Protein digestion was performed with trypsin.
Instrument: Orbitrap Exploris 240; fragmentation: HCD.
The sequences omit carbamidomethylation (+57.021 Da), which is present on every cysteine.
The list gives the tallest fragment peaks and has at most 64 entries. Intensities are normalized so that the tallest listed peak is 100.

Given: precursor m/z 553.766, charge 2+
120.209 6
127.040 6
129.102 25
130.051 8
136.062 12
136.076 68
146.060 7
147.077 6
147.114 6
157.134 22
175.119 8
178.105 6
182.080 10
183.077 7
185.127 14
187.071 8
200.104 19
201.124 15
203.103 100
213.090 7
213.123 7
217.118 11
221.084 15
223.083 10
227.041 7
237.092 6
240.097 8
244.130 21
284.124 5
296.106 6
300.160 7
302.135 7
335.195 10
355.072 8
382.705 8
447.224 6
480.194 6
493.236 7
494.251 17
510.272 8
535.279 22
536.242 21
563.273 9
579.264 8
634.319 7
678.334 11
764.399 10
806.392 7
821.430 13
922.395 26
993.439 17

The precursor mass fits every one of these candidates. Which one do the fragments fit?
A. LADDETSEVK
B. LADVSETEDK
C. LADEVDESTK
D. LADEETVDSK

Answer: C

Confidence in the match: near certain, 99%
Peak annotations:
mz,ion
129.102,y(1)-18
147.114,y(1)
157.134,a(2)
185.127,b(2)
300.160,b(3)
335.195,y(3)
579.264,y(5)
678.334,y(6)
922.395,y(8)
993.439,y(9)